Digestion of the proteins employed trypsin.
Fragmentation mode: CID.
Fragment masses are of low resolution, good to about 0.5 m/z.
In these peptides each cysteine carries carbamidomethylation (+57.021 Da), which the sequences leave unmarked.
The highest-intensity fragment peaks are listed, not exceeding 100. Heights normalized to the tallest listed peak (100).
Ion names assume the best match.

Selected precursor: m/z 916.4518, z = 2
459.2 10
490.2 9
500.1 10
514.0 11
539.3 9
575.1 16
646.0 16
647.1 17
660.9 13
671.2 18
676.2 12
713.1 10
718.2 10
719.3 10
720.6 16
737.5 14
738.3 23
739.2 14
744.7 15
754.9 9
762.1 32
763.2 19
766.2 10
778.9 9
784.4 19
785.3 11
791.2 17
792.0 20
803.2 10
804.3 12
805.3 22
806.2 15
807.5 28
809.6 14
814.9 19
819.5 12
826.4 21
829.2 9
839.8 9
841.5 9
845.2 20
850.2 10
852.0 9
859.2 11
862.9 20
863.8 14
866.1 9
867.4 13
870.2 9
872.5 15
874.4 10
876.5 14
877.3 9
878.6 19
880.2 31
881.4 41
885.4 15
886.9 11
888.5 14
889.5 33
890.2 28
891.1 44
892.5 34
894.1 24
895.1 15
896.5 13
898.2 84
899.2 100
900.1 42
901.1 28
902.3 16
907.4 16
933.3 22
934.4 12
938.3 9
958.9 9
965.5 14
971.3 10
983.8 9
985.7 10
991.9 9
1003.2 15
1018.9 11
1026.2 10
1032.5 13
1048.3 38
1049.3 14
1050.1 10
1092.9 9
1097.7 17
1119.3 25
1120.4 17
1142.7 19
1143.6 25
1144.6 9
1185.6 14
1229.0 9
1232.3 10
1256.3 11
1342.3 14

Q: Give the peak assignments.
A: 899.2 [b8]; 900.1 [b8 isotope]; 881.4 [b8-H2O]; 1048.3 [y9]; 1119.3 [y10]; 805.3 [y6]; 933.3 [y8]; 1120.4 [y10 isotope]; 907.4 [precursor-H2O^2+]; 1049.3 [y9 isotope]; 876.5 [y7]; 934.4 [y8 isotope]; 676.2 [y5]; 766.2 [b7-H2O]; 877.3 [y7 isotope]; 490.2 [y4]; 938.3 [b9-H2O]

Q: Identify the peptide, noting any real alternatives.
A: ILEEDLADGAEWTLEK (very strong, 99%)

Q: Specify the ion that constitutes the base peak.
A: Ion b8 is the peak at m/z 899.2: the first 8 residues (ILEEDLAD), charge 1+.

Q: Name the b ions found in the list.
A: b8.

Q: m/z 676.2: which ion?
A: At m/z 676.2: y5, corresponding to the last 5 residues (WTLEK), charge 1+.

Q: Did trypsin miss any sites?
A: None.